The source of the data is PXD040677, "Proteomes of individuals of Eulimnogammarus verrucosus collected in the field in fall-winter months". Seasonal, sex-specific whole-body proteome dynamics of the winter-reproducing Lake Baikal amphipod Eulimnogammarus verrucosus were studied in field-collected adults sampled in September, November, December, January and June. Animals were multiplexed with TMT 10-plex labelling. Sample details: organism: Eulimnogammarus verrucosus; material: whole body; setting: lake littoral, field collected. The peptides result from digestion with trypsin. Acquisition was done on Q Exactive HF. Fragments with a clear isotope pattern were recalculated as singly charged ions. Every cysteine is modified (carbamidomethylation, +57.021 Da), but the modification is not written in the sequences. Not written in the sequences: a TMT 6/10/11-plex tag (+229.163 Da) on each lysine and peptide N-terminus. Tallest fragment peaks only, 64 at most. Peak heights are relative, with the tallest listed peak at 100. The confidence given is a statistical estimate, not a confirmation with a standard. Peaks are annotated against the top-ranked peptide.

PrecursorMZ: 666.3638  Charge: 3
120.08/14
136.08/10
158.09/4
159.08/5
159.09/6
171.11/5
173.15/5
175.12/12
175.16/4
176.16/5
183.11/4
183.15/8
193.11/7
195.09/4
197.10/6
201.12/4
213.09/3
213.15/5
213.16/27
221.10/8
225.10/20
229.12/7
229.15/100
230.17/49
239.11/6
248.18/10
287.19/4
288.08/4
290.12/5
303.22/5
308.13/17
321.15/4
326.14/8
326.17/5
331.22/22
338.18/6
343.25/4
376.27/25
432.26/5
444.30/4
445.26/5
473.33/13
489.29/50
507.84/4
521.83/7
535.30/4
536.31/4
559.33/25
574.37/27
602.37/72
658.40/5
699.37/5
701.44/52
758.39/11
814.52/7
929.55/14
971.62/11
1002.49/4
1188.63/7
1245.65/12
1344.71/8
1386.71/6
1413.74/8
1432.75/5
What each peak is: [(229.15, "y2 +PI"), (331.22, "b1 +T"), (432.26, "b2 +T"), (489.29, "b3 +G"), (602.37, "b4 +I"), (701.44, "b5 +V"), (814.52, "b6 +L"), (929.55, "b7 +D"), (1188.63, "b10 +SGD"), (1245.65, "b11 +G"), (1344.71, "b12 +V"), (1413.74, "b13-H2O"), (303.22, "a1"), (574.37, "a4"), (159.08, "int(TG)"), (171.11, "int(GI)"), (183.11, "int(TV-H2O)"), (197.10, "int(SH-CO)"), (201.12, "int(TV)"), (213.16, "int(IV)"), (221.10, "int(HT-H2O)"), (225.10, "int(SH)"), (229.12, "int(LD)"), (239.11, "int(HT)"), (308.13, "int(SHT-H2O)"), (326.14, "int(SHT)"), (338.18, "int(HTV)"), (230.17, "tag ion")]
Proposed sequence: TTGIVLDSGDGVSHTVPI
Match probability: 0.99
PTMs: only the fixed ones; Theoretical neutral mass: 1996.0680 Da; Mass error: +0.8 ppm; Share of listed intensity explained: 68%; Specificity: one end was not made by the enzyme; Order not shown by the fragments: S8-D10, S13-V16, P17-I18